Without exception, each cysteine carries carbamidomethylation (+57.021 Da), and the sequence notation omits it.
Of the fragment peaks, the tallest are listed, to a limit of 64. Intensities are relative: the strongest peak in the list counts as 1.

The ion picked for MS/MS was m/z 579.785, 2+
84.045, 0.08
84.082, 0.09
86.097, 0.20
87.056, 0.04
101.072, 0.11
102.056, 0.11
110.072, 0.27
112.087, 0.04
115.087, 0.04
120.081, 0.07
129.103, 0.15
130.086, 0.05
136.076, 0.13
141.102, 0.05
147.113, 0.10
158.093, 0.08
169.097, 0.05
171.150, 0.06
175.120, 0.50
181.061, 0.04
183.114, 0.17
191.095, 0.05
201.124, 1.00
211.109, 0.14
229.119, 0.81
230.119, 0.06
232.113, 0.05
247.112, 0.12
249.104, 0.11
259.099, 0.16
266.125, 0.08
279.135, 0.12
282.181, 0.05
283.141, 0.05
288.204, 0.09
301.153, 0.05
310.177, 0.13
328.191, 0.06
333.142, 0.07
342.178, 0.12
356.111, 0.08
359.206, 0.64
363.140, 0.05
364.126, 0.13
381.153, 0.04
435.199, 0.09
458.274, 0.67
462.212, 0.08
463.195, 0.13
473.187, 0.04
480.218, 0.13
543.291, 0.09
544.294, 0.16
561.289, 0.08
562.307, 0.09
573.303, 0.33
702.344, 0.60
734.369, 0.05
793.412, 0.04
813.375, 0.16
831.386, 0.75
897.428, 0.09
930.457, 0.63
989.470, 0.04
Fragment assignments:
- 175.12: y1+
- 359.21: y3+
- 458.27: y4+
- 573.30: y5+
- 702.34: y6+
- 831.39: y7+
- 930.46: y8+
- 229.12: b2+
- 328.19: b3+
- 897.43: b8+
- 158.09: y1-NH3+
- 342.18: y3-NH3+
- 813.38: y7-H2O+
- 211.11: b2-H2O+
- 310.18: b3-H2O+
- 102.06: a1+
- 201.12: a2+
- 473.19: int. VEED
- 84.05: imm E-H2O
- 112.09: imm R-NH3
Interpretation: EVVEEDVPSR
P(correct): 0.99
Modifications: none
Elemental formula: C48H79N13O20
Calculated mass: 1157.5564 Da
Cleavages seen: 8 of 9
From protein: Protease 3 (ptrA1, A0ABY3YYB7)
Stretches of unproven order: E1-V2

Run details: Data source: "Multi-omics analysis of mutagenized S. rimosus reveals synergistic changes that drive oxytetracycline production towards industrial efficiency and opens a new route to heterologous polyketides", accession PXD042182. Biological source: Streptomyces rimosus subsp. rimosus. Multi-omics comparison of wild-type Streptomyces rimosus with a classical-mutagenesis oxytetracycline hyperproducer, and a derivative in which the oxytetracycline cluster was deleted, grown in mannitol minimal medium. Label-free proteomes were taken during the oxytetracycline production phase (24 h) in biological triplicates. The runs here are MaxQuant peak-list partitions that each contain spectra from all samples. Proteins were proteolysed with trypsin. Analysis was carried out on Q Exactive HF. Fragment m/z values are singly charged equivalents where a charge could be assigned, and as recorded otherwise.